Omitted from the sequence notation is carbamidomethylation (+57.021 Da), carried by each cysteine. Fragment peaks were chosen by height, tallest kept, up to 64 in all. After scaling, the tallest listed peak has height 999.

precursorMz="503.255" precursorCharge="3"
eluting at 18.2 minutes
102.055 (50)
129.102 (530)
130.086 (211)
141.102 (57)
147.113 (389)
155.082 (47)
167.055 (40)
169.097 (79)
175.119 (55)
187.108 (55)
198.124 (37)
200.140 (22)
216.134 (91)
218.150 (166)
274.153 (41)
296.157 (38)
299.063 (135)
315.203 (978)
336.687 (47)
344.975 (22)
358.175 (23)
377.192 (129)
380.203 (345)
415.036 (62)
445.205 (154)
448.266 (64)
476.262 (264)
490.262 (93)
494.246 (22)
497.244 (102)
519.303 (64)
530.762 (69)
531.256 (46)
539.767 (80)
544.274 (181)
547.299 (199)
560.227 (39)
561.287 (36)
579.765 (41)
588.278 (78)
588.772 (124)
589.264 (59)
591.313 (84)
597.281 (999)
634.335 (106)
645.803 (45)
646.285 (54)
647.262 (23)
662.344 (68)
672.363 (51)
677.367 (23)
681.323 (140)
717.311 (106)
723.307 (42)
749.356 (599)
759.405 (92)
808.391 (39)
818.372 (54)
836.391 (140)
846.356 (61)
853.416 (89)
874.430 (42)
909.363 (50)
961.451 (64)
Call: RGYVASDSKNDPAK (99%)
Modified residues: none
Formula: C63H102N20O23
Theoretical neutral mass: 1506.7427 Da
Share of listed intensity explained: 82%
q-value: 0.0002
Protein match: Elongation factor 1-alpha (BN1205_013060, A0A0F7US18)
Taxon: Toxoplasma gondii
Explained peaks: y1 = 147.113; y2 = 218.150; y3 = 315.203; y5 = 544.274; y6 = 672.363; y6++ = 336.687; y7 = 759.405; y7++ = 380.203; y8 = 874.430; y9 = 961.451; b3 = 377.192; b4 = 476.262; b5 = 547.299; b5++ = 274.153; b6 = 634.335; b7 = 749.356; b8 = 836.391; b10++ = 539.767; b11++ = 597.281; b12++ = 645.803; b13++ = 681.323; y1-H2O = 129.102; y1-NH3 = 130.086; y2-H2O = 200.140; b8-H2O = 818.372; b10-H2O++ = 530.762; b10-NH3++ = 531.256; b11-H2O++ = 588.278; b11-NH3++ = 588.772; a4 = 448.266; a5 = 519.303; a8 = 808.391; internal PA-CO = 141.102; internal PA = 169.097; internal SK-H2O = 198.124; internal SK = 216.134; internal KND = 358.175; internal DSKN = 445.205
Further peaks fit a co-eluting peptide: SSREEGAEATGSQAK/3 at m/z 503.24, with y5 = 490.262; y6 = 591.313; y7 = 662.344; b7 = 717.311; b8 = 846.356

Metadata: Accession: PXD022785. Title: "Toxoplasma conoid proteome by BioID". The analysed material came from Toxoplasma gondii RH. The study sought to identify conoid-associated proteins in Toxoplasma gondii tachyzoites by proximity biotinylation (BioID). Three apical bait proteins (SAS6L, RNG2, MORN3) were fused to the biotin ligase BirA*, and streptavidin-enriched proteins were compared with those from the untagged parental line by label-free spectral counting. Sample conditions: strain: RH Δku80 TATi; material: tachyzoites; treatment: biotin; dose: 150 µM; time: 24 h; medium: ED1 medium in human foreskin fibroblasts; extract: streptavidin pulldown. Cleavage enzyme: trypsin. Which instrument? Q Exactive.